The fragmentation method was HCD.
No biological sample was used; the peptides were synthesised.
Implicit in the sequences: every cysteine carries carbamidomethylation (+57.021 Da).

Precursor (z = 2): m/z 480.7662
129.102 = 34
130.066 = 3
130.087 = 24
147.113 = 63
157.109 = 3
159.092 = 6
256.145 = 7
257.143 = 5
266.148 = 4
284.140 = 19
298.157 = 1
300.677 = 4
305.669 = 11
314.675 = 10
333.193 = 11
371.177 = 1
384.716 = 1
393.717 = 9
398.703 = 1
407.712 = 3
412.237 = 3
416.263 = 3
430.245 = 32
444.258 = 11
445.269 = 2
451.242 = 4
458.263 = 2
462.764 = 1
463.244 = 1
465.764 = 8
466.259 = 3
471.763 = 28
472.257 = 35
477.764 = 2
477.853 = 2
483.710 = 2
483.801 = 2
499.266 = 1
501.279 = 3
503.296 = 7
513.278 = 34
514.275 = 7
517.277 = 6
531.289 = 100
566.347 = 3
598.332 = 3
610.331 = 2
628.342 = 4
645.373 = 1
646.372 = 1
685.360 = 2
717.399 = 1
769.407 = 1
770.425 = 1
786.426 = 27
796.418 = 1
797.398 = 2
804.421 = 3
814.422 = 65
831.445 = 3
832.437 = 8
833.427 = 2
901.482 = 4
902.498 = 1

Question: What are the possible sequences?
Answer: {"RSSLSPWK": "99%"}

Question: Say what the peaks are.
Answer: 129.10 is y1-18, 130.09 is y1-17, 147.11 is y1, 159.09 is immonium W, 256.15 is int. PW-28, 257.14 is b5-18^2+, 266.15 is b5^2+, 284.14 is int. PW, 305.67 is b6-18^2+, 314.68 is b6^2+, 333.19 is y2, 407.71 is b7^2+, 412.24 is y3-18, 416.26 is a4, 430.25 is y3, 444.26 is b4, 471.76 is parent-18^2+, 472.26 is parent-17^2+, 499.27 is y4-18, 503.30 is a5, 513.28 is b5-18, 517.28 is y4, 531.29 is b5, 610.33 is b6-18, 628.34 is b6, 717.40 is y6, 786.43 is a7, 796.42 is b7-18, 797.40 is b7-17, 804.42 is y7, 814.42 is b7

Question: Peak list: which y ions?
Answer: y1, y2, y3, y4, y6 and y7.

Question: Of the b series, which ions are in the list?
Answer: b4, b5, b6 and b7.

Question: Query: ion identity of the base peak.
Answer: The m/z 531.289 peak is b5, meaning the first 5 residues (RSSLS), charge 1+.

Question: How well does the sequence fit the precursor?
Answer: Compared with the calculated m/z (480.7667), the error amounts to -1.1 ppm.